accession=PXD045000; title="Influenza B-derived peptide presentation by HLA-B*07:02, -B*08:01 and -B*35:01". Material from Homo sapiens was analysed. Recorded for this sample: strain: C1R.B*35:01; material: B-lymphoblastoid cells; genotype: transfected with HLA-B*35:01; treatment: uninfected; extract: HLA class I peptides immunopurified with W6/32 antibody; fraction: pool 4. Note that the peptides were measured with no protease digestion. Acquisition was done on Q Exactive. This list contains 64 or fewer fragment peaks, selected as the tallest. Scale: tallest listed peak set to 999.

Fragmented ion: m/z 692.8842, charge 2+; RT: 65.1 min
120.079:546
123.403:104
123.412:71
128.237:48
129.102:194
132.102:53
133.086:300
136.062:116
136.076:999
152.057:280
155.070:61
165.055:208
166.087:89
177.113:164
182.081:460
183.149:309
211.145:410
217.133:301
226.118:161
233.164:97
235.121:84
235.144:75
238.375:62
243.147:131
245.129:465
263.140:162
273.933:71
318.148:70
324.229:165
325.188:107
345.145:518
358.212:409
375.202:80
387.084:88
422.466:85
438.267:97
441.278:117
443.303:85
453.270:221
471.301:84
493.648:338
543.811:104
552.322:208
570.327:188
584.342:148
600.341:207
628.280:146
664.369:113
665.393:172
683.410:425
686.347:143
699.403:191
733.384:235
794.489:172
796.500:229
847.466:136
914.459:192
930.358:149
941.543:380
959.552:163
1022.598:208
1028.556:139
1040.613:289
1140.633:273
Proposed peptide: FPLIEVNKVYY, 98%
Formula: C69H101N13O17 | Backbone bonds with an ion: 8 of 10 | Source protein: Replication protein A 70 kDa DNA-binding subunit (RPA1, P27694) | Residues: 246-256 | Protein's organism: Homo sapiens
Fragment assignments: 182.08 = y1, 345.15 = y2, 686.35 = y5, 914.46 = y7, 1140.63 = y9, 245.13 = b2, 358.21 = b3, 471.30 = b4, 600.34 = b5, 699.40 = b6, 941.54 = b8, 1040.61 = b9, 1022.60 = b9-18, 217.13 = a2, 443.30 = a4, 183.15 = internal-PL-28, 211.15 = internal-PL, 235.14 = internal-VY-28, 243.15 = internal-NK, 263.14 = internal-VY, 324.23 = internal-PLI, 441.28 = internal-VNKV, 453.27 = internal-PLIE, 120.08 = immonium F, 136.08 = immonium Y